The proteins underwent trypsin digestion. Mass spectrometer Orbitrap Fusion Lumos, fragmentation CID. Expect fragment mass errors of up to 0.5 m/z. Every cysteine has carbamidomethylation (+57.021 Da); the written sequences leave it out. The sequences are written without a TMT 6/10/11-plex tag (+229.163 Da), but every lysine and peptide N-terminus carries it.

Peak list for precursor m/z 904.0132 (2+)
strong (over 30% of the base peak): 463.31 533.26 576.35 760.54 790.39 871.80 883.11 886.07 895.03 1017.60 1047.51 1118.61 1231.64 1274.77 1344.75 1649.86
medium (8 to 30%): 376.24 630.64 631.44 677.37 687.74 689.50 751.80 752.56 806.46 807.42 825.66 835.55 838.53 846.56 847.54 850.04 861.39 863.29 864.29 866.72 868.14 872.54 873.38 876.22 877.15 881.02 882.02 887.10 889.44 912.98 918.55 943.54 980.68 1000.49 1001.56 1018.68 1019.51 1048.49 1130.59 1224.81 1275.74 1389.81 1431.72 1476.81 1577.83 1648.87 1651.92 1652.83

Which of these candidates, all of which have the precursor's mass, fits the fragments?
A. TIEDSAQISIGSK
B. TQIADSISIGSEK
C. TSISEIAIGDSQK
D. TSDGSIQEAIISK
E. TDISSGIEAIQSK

TSDGSIQEAIISK, option D. A count of matched b and y ions gives 6 for A, 3 for B, 5 for C, 20 for D and 7 for E.

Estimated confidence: high, 99%
Assigned peaks: y1 = 376.24, y2 = 463.31, b3 = 533.26, y3 = 576.35, b5 = 677.37, y4 = 689.50, y5 = 760.54, b6 = 790.39, y6-NH3 = 872.54, y6-NH3 M+1 = 873.38, y6 = 889.44, prec-H2O^2 = 895.03, b7 = 918.55, y7 = 1017.60, y7 M+1 = 1018.68, b8 = 1047.51, b8 M+1 = 1048.49, b9 = 1118.61, y8 = 1130.59, b10 = 1231.64, y10 = 1274.77, y10 M+1 = 1275.74, b11 = 1344.75, y11 = 1389.81, b12 = 1431.72, y12 = 1476.81